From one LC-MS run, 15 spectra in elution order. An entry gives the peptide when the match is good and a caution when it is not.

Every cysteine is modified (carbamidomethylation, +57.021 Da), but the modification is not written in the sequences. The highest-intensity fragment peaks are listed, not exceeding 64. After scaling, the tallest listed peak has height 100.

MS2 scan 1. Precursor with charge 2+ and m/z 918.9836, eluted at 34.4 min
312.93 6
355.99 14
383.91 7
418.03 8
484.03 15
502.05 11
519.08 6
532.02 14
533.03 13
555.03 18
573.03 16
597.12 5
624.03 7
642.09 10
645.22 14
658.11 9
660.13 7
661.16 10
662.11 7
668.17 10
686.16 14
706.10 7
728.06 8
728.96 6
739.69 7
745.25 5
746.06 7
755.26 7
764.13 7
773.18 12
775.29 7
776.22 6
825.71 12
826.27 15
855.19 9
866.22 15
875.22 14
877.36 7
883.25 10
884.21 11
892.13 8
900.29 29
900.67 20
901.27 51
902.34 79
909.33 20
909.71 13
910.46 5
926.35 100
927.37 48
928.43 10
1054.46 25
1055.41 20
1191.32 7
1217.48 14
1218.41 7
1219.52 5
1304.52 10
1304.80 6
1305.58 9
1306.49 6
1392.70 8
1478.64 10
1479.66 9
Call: GQTASSSYKPAILSNGVR with an M+1 precursor (very high, 98%)
PTMs: none | Elemental formula: C78H130N24O27 | Monoisotopic mass: 1834.9537 Da | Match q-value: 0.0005 | Order not shown by the fragments: G1-Q2, P10-I12, L13-R18
Marked peaks:
645.22	y6
926.35	y9
1054.46	y10
1217.48	y11
1478.64	y14
739.69	y14++
775.29	y15++
826.27	y16++
1191.32	b12
312.93	y3-H2O
764.13	b8-H2O
532.02	b6 or y5
1304.52	y12 or b13
927.37	y9 isotope
1055.41	y10 isotope
1218.41	y11 isotope
1479.66	y14 isotope

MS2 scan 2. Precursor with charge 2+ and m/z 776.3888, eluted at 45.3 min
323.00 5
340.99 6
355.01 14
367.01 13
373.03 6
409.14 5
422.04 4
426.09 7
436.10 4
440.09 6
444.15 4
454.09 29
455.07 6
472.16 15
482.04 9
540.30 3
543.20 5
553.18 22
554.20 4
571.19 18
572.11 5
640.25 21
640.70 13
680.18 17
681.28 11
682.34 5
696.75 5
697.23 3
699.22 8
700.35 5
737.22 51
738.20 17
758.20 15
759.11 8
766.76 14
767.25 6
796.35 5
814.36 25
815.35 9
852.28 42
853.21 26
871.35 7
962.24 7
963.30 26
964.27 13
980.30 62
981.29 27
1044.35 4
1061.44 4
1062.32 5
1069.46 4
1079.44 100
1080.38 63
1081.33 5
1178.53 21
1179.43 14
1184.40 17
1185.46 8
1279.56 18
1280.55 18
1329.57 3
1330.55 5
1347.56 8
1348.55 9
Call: TGITVVQDGPTDYGK with an M+1 precursor (very high, 99%)
PTMs: none | Elemental formula: C67H107N17O25 | Monoisotopic mass: 1549.7624 Da | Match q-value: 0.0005 | Order not shown by the fragments: T1-G2, P10-T11, G14-K15
Marked peaks:
367.01	y3
482.04	y4
680.18	y6
737.22	y7
852.28	y8
980.30	y9
1079.44	y10
540.30	y10++
1178.53	y11
1279.56	y12
640.25	y12++
696.75	y13++
373.03	b4
472.16	b5
571.19	b6
699.22	b7
814.36	b8
871.35	b9
1069.46	b11
1184.40	b12
1347.56	b13
962.24	y9-H2O
963.30	y9-NH3
1061.44	y10-H2O
1062.32	y10-NH3
355.01	b4-H2O
454.09	b5-H2O
553.18	b6-H2O
796.35	b8-H2O
1329.57	b13-H2O
1330.55	b13-NH3
444.15	a5
543.20	a6
766.76	precursor-H2O++
455.07	b5-H2O isotope
572.11	b6 isotope
700.35	b7 isotope
738.20	y7 isotope
815.35	b8 isotope
853.21	y8 isotope
964.27	y9-NH3 isotope
981.29	y9 isotope
1080.38	y10 isotope
1179.43	y11 isotope
1185.46	b12 isotope
1280.55	y12 isotope

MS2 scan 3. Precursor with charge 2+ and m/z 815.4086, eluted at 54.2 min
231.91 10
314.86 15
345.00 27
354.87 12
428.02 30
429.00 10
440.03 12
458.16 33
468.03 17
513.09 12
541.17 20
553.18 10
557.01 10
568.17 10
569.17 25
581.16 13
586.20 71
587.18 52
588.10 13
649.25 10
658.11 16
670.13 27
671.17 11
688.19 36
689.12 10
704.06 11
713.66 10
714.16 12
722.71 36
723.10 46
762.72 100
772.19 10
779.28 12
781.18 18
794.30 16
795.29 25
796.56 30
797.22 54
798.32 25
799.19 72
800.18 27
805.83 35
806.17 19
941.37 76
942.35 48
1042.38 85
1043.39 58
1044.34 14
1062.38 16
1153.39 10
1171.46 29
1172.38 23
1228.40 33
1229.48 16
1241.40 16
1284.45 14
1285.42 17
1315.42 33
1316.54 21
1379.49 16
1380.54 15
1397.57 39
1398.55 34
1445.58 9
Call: AIESGETEPEQLLGR with an M+1 precursor (very high, 99%)
PTMs: none | Elemental formula: C68H113N19O27 | Monoisotopic mass: 1627.8053 Da | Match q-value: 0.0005 | Source protein: Hsp33 family molecular chaperone (HLI17_33615, A0A7Y2W925) | Order not shown by the fragments: E8-E10, G14-R15
Marked peaks:
231.91	y2
345.00	y3
458.16	y4
586.20	y5
941.37	y8
1042.38	y9
1171.46	y10
1228.40	y11
1315.42	y12
658.11	y12++
723.10	y13++
779.28	y14++
688.19	b7
1284.45	b12
1397.57	b13
568.17	y5-H2O
794.30	y7-H2O
795.29	y7-NH3
440.03	b5-H2O
670.13	b7-H2O
799.19	b8-H2O
1153.39	b11-H2O
1379.49	b13-H2O
569.17	b6-H2O or y5-NH3
805.83	precursor-H2O++
671.17	b7-H2O isotope
689.12	b7 isotope
800.18	b8-H2O isotope
942.35	y8 isotope
1172.38	y10 isotope
1229.48	y11 isotope
1316.54	y12 isotope
1398.55	b13 isotope

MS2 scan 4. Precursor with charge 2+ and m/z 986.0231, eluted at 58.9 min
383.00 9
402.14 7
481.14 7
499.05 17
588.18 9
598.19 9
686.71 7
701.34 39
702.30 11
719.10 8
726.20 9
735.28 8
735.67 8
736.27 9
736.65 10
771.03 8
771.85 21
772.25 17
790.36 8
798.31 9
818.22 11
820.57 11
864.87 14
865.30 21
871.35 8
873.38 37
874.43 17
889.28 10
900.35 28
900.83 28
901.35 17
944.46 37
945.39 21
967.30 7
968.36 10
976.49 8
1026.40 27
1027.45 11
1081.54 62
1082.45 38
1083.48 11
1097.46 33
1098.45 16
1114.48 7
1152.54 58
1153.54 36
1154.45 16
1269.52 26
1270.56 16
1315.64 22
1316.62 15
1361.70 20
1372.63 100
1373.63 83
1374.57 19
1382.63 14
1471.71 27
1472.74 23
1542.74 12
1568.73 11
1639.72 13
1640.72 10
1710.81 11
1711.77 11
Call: AVAGEAVGYAHAGDLSVAALK with an M+1 precursor (very high, 99%)
PTMs: none | Elemental formula: C87H140N24O28 | Monoisotopic mass: 1969.0269 Da | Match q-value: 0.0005 | Order not shown by the fragments: A1-V2, G4-E5, G13-D14, L20-K21
Marked peaks:
402.14	y4
588.18	y6
701.34	y7
873.38	y9
944.46	y10
1081.54	y11
1152.54	y12
1315.64	y13
1372.63	y14
686.71	y14++
1471.71	y15
736.27	y15++
1542.74	y16
771.85	y16++
864.87	y18++
900.35	y19++
499.05	b6
598.19	b7
818.22	b9
889.28	b10
1026.40	b11
1097.46	b12
1269.52	b14
1382.63	b15
735.28	b16++
1568.73	b17
1639.72	b18
820.57	b18++
1710.81	b19
798.31	y8-H2O
481.14	b6-H2O
871.35	b10-H2O
790.36	a9
976.49	precursor-H2O++
702.30	y7 isotope
874.43	y9 isotope
945.39	y10 isotope
1027.45	b11 isotope
1082.45	y11 isotope
1098.45	b12 isotope
1153.54	y12 isotope
1270.56	b14 isotope
1316.62	y13 isotope
1373.63	y14 isotope
1472.74	y15 isotope
1640.72	b18 isotope

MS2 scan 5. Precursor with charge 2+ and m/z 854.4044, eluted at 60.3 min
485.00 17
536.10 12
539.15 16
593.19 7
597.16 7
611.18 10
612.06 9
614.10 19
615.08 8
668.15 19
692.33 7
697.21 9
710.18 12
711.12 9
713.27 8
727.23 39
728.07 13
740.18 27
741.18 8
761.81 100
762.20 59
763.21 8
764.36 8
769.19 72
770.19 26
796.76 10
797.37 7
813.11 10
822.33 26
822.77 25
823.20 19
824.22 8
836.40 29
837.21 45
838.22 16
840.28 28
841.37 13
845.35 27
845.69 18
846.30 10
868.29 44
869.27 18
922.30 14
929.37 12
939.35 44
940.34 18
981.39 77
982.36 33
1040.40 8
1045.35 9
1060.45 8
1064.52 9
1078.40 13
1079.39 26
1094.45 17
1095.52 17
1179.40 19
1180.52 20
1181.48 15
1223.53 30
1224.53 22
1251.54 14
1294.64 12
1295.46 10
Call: DPSNAEILVTEN[+0.9840]GGYK (high, 90%)
PTMs: deamidation on N12 | Elemental formula: C73H114N18O29 | Monoisotopic mass: 1706.7999 Da | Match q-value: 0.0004 | Order not shown by the fragments: P2-N4, N12-K16
Marked peaks:
539.15	y5
668.15	y6
769.19	y7
868.29	y8
981.39	y9
1094.45	y10
1223.53	y11
1294.64	y12
796.76	y15++
485.00	b5
614.10	b6
727.23	b7
840.28	b8
939.35	b9
1040.40	b10
597.16	b6-NH3
710.18	b7-NH3
822.33	b8-H2O
922.30	b9-NH3
845.35	precursor-H2O++
615.08	b6 isotope
728.07	b7 isotope
770.19	y7 isotope
841.37	b8 isotope
869.27	y8 isotope
940.34	b9 isotope
982.36	y9 isotope
1224.53	y11 isotope
1295.46	y12 isotope

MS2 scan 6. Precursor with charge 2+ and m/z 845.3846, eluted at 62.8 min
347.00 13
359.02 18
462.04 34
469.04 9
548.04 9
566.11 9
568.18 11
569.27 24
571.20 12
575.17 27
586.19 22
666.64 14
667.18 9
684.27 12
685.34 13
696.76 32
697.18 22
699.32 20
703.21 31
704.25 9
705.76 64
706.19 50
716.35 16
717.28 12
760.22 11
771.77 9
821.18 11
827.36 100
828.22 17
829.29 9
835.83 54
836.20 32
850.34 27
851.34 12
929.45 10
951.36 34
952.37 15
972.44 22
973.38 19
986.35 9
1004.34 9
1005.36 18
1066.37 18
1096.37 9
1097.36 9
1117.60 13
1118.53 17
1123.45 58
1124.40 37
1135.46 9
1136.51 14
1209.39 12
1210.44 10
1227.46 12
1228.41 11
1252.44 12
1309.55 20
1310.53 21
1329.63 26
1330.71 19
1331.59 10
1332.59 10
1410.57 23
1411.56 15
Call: FMTGEGDTFQIDTAR with an M+1 precursor (very high, 99%)
PTMs: none | Elemental formula: C72H109N19O26S | Monoisotopic mass: 1687.7512 Da | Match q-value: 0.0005 | Order not shown by the fragments: F1-M2, T13-R15
Marked peaks:
347.00	y3
462.04	y4
575.17	y5
703.21	y6
850.34	y7
951.36	y8
1066.37	y9
1123.45	y10
1252.44	y11
1309.55	y12
1410.57	y13
705.76	y13++
566.11	b5
986.35	b9
1227.46	b11
696.76	y13-H2O++
548.04	b5-H2O
821.18	b8-H2O
1096.37	b10-H2O
1097.36	b10-NH3
1209.39	b11-H2O
835.83	precursor-H2O++
704.25	y6 isotope
851.34	y7 isotope
952.37	y8 isotope
1124.40	y10 isotope
1228.41	b11 isotope
1411.56	y13 isotope

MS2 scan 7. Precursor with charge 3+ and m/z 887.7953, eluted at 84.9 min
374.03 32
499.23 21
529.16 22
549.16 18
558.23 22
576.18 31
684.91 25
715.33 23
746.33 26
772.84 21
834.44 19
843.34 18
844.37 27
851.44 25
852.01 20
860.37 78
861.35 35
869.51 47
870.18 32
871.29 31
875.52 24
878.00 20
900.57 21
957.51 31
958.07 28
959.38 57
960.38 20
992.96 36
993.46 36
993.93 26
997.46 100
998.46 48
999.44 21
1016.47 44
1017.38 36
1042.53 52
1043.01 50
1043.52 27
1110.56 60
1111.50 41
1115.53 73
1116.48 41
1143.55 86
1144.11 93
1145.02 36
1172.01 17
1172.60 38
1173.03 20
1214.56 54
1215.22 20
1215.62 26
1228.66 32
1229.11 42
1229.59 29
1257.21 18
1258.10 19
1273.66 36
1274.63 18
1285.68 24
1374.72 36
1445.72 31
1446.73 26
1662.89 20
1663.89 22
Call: RSTALSVEDGVVATYIHNAVSDGLGK with an M+2 precursor (very high, 99%)
PTMs: none | Elemental formula: C114H187N33O40 | Monoisotopic mass: 2658.3613 Da | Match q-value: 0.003 | Order not shown by the fragments: R1-L5, S6-V7, S21-D22
Marked peaks:
576.18	y6
746.33	y8
860.37	y9
997.46	y10
499.23	y10++
1110.56	y11
1273.66	y12
1374.72	y13
1445.72	y14
772.84	y15++
851.44	y17++
529.16	b5
715.33	b7
844.37	b8
959.38	b9
1016.47	b10
1115.53	b11
1214.56	b12
1285.68	b13
1662.89	b16
900.57	b17++
957.51	b18++
993.46	b19++
1042.53	b20++
1143.55	b22++
1172.01	b23++
1229.11	b24++
1257.21	b25++
843.34	y9-NH3
684.91	b14-H2O++
374.03	y4 or y8++
558.23	y6-H2O or b11++
861.35	y9 isotope
960.38	b9 isotope
998.46	y10 isotope
1111.50	y11 isotope
1116.48	b11 isotope
1274.63	y12 isotope
1446.73	y14 isotope
1663.89	b16 isotope

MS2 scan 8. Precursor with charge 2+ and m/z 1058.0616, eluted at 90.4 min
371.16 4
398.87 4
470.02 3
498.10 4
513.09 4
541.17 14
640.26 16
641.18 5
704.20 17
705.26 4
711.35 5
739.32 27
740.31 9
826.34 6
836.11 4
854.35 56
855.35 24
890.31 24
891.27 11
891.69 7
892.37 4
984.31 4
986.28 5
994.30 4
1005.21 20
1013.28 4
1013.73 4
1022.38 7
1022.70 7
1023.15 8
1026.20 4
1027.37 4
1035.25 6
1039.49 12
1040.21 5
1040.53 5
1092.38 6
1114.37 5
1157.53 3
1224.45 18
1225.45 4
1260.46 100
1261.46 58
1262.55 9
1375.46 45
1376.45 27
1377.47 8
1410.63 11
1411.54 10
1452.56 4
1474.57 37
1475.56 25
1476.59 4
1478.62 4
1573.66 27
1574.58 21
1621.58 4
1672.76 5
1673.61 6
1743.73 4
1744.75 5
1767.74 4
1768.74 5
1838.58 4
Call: KLEAVVVDPASDWPLFAEK with an M+1 precursor (very high, 99%)
PTMs: none | Elemental formula: C99H152N22O29 | Monoisotopic mass: 2113.1096 Da | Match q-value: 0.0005 | Order not shown by the fragments: K1-E3, P9-A10, P14-F16, A17-K19
Marked peaks:
704.20	y6
890.31	y7
1005.21	y8
1260.46	y11
1375.46	y12
1474.57	y13
1573.66	y14
1672.76	y15
1743.73	y16
371.16	b3
541.17	b5
640.26	b6
739.32	b7
854.35	b8
1022.38	b10
1224.45	b12
1410.63	b13
1767.74	b16
513.09	a5
711.35	a7
826.34	a8
641.18	b6 isotope
705.26	y6 isotope
740.31	b7 isotope
855.35	b8 isotope
891.27	y7 isotope
1225.45	b12 isotope
1261.46	y11 isotope
1376.45	y12 isotope
1411.54	b13 isotope
1475.56	y13 isotope
1574.58	y14 isotope
1673.61	y15 isotope
1744.75	y16 isotope

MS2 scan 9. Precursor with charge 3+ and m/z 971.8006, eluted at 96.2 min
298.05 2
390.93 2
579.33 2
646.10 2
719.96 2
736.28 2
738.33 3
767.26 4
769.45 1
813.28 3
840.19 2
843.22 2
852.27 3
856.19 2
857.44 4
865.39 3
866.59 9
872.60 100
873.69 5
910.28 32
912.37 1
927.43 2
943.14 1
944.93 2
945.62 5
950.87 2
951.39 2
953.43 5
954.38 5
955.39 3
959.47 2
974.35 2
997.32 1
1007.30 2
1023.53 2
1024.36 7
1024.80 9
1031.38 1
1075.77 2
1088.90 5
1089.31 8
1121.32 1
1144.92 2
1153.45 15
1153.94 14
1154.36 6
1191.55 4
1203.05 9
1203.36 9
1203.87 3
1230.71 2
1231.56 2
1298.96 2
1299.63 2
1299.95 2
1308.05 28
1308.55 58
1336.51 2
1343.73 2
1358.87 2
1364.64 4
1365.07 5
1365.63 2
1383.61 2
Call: AILPLVEETGADGIELNFGCPHGMSER with an M+1 precursor (very high, 99%)
PTMs: only the fixed ones | Elemental formula: C125H198N34O42S2 | Monoisotopic mass: 2911.3844 Da | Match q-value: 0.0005 | Order not shown by the fragments: A1-I2, P4-L5, T9-G10, A11-D12, G13-I14, E15-C20, P21-H22, G23-R27
Marked peaks:
579.33	y5
813.28	y7
767.26	y13++
852.27	y15++
945.62	y17++
1024.80	y19++
1089.31	y20++
1153.45	y21++
1203.05	y22++
1308.55	y24++
872.60	y24+++
1364.64	y25++
736.28	b7
865.39	b8
866.59	y24-H2O+++
1191.55	b12-H2O
910.28	y16++ or y25+++

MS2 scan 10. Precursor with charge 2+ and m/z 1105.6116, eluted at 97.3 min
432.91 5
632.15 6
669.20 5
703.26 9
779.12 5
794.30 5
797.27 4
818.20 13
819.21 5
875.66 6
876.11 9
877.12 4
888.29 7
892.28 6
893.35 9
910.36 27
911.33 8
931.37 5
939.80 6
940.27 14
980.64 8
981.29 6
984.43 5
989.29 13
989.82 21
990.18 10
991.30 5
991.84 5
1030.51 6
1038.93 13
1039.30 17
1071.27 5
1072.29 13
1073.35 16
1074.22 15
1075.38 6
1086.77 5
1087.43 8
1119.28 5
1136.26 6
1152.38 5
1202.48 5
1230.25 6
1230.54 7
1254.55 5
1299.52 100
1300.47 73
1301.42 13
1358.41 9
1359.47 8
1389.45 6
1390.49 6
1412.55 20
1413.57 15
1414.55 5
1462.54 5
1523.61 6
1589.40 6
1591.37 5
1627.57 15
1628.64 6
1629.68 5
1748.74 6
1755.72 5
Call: LQLVQSQLPGDVIDAGISVTR with an M+1 precursor (very high, 99%)
PTMs: none | Elemental formula: C96H165N27O32 | Monoisotopic mass: 2208.2114 Da | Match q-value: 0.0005 | Order not shown by the fragments: L1-Q2, L3-V4, G10-D11, G16-R21
Marked peaks:
632.15	y6
703.26	y7
818.20	y8
931.37	y9
1030.51	y10
1202.48	y12
1299.52	y13
1412.55	y14
1627.57	y16
1755.72	y17
984.43	y19++
669.20	b6
797.27	b7
910.36	b8
1523.61	y15-NH3
1039.30	y20-H2O++
892.28	b8-H2O
893.35	b8-NH3
989.29	b9-H2O
819.21	y8 isotope
911.33	b8 isotope
1300.47	y13 isotope
1413.57	y14 isotope
1628.64	y16 isotope

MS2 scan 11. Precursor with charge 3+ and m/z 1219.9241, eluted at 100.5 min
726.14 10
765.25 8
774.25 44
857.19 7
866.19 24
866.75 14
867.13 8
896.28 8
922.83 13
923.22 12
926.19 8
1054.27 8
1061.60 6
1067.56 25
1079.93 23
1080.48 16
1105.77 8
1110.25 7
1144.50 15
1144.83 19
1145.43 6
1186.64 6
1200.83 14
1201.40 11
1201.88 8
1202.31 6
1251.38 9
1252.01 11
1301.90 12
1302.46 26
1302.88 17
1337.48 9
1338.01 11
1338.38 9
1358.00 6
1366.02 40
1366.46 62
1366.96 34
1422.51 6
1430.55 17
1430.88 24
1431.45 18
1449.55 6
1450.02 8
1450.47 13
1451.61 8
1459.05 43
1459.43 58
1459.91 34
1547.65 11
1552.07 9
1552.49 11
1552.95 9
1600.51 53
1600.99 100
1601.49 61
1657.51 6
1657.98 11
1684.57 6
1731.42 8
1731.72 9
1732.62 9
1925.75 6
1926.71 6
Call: VAGDNPWGEGATTLEWQLPSPPPYHQWEQLPR with an M+1 precursor (very high, 98%)
PTMs: none | Elemental formula: C168H238N44O49 | Monoisotopic mass: 3655.7484 Da | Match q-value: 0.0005 | Order not shown by the fragments: A2-D4, T13-L14, W16-Q17, P19-S20, P22-R32
Marked peaks:
726.14	y11++
1547.65	y12
774.25	y12++
1731.72	y14
866.75	y14++
923.22	y15++
1079.93	y17++
1144.83	y18++
1252.01	y20++
1302.46	y21++
1338.01	y22++
1366.46	y23++
1430.88	y24++
1459.43	y25++
1552.49	y26++
1600.99	y27++
1067.56	y27+++
1657.98	y28++
1105.77	y28+++
1186.64	y31+++
926.19	b9
1054.27	b11
1925.75	b18
1201.40	y19++ or b23++
1450.47	y11 or y25-H2O++
1732.62	y14 isotope
1926.71	b18 isotope

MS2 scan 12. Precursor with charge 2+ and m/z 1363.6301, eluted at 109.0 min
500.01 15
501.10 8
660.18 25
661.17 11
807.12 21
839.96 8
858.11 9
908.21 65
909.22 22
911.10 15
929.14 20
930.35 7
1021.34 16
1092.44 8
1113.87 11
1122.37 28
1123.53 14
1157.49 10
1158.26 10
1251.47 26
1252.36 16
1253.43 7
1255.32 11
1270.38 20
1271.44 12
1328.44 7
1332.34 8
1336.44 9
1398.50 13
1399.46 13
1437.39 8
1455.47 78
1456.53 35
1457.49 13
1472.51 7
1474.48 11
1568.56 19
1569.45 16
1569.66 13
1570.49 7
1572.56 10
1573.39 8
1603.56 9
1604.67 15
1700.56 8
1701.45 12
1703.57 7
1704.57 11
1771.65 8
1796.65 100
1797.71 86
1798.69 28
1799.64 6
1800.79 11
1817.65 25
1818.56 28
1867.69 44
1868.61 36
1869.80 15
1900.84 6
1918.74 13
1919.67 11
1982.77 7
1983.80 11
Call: GAEEIEGGDAPMLGFETLTFCPIDR with an M+1 precursor (very high, 99%)
PTMs: only the fixed ones | Elemental formula: C118H181N29O41S2 | Monoisotopic mass: 2724.2411 Da | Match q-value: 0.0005 | Order not shown by the fragments: G1-G8, P11-M12, C21-R25
Marked peaks:
660.18	y5
807.12	y6
908.21	y7
1021.34	y8
1122.37	y9
1251.47	y10
1398.50	y11
1455.47	y12
1568.56	y13
1796.65	y15
1867.69	y16
1982.77	y17
858.11	b9
929.14	b10
1270.38	b13
1474.48	b15
1603.56	b16
1704.57	b17
1817.65	b18
1918.74	b19
1437.39	y12-H2O
911.10	b10-H2O
1900.84	b19-H2O
500.01	b5 or y4
661.17	y5 isotope
909.22	y7 isotope
1123.53	y9 isotope
1271.44	b13 isotope
1399.46	y11 isotope
1456.53	y12 isotope
1569.45	y13 isotope
1797.71	y15 isotope
1818.56	b18 isotope
1868.61	y16 isotope
1919.67	b19 isotope
1983.80	y17 isotope

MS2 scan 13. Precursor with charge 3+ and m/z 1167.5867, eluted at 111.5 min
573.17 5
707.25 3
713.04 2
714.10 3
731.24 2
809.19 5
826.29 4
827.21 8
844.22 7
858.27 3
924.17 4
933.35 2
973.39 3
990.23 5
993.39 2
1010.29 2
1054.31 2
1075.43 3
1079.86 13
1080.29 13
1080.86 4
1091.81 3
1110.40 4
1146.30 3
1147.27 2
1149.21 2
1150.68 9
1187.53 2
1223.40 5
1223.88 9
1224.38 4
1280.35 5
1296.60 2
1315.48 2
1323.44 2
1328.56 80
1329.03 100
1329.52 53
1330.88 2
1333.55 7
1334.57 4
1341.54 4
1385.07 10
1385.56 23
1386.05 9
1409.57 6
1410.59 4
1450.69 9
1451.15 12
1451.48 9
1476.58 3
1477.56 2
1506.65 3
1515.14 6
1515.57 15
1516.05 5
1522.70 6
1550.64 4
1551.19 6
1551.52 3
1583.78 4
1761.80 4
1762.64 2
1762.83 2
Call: LNATAEMLPITWPEFSDIHPFVPADQALGYR with an M+1 precursor (high, 90%)
PTMs: none | Elemental formula: C162H239N39O46S | Monoisotopic mass: 3498.7282 Da | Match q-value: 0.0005 | Order not shown by the fragments: L1-A5, P9-I10, T11-W12, P13-D17, I18-H19, P20-V22, P23-D25, Q26-R31
Marked peaks:
707.25	y6
990.23	y9
1333.55	y12
1583.78	y14
1080.29	y19++
1223.88	y21++
1329.03	y23++
1385.56	y24++
1451.15	y25++
1515.57	y26++
731.24	b7
844.22	b8
1054.31	b10
1341.54	b12
973.39	y9-NH3
1315.48	y12-H2O
826.29	b8-H2O
827.21	b8-NH3
1323.44	b12-H2O
1334.57	y12 isotope

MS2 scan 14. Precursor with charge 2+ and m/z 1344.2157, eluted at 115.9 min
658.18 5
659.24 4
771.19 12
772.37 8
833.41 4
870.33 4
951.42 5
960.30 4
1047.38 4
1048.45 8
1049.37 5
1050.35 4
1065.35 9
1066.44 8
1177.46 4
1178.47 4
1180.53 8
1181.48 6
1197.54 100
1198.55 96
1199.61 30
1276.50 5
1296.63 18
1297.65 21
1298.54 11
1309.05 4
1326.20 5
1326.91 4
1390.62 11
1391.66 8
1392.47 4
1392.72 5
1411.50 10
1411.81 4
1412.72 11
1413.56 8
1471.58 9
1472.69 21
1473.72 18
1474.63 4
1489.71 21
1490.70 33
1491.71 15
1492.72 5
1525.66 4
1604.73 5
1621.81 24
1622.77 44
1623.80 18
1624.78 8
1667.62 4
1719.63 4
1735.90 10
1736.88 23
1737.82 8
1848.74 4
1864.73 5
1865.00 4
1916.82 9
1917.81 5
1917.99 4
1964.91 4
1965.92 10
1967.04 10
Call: GVGVYFVTQN[+0.9840]PLDVPETVLAQLGNR (low, 60%) or GVGVYFVTQNPLDVPETVLAQLGN[+0.9840]R (very low, 15%) or GVGVYFVTQNPLDVPETVLAQLGNR with an M+1 precursor (very low, 5%) or other (very low, 20%)
The extra dalton could be deamidation or an isotope peak.
Marked peaks for the first candidate:
658.18	y6
771.19	y7
870.33	y8
1197.54	y11
1296.63	y12
1411.50	y13
1621.81	y15
1736.88	y16
1865.00	y17
1965.92	y18
951.42	b9
1066.44	b10
1276.50	b12
1490.70	b14
1916.82	b18
1180.53	y11-NH3
1604.73	y15-NH3
1048.45	b10-H2O
1472.69	b14-H2O
1181.48	y11-NH3 isotope
1473.72	b14-H2O isotope
1491.71	b14 isotope
1737.82	y16 isotope
1917.81	b18 isotope
1967.04	y18 isotope

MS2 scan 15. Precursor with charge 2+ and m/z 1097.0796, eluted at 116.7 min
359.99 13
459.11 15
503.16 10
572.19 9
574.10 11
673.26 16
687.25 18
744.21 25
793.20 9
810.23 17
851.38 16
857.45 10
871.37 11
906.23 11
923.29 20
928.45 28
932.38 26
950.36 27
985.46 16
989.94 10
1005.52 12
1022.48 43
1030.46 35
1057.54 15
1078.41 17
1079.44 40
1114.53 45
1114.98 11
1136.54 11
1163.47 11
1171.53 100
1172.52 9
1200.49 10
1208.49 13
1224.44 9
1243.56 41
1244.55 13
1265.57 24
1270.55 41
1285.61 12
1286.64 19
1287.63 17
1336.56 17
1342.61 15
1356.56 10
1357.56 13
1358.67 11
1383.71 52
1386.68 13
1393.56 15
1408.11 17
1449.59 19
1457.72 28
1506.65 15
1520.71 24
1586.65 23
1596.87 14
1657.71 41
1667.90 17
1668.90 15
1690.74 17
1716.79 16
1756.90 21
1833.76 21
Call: DVDPVANVLVADGGAILAEVQK (high, 90%)
PTMs: none | Elemental formula: C96H161N25O33 | Monoisotopic mass: 2192.1689 Da | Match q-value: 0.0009 | Order not shown by the fragments: D1-V2, P4-V5, N7-V8, A11-D12, E19-K22
Marked peaks:
503.16	y4
574.10	y5
687.25	y6
871.37	y8
928.45	y9
985.46	y10
1171.53	y12
1270.55	y13
1383.71	y14
1596.87	y16
1667.90	y17
932.38	y19++
989.94	y20++
810.23	b8
923.29	b9
1022.48	b10
1208.49	b12
1265.57	b13
1393.56	b15
1506.65	b16
1690.74	b18
1030.46	y21-H2O++
793.20	b8-NH3
1005.52	b10-NH3
1172.52	y12 isotope
1668.90	y17 isotope

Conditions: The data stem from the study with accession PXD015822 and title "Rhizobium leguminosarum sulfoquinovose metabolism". Sample organism: Rhizobium cf. leguminosarum. The sample: material: whole cell lysate; treatment: sulfoquinovose. Enzyme used for proteolysis: trypsin. Fragment spectra were generated by CID and measured on LTQ Orbitrap Elite. Fragments were measured at unit resolution, so match them within 0.5 m/z.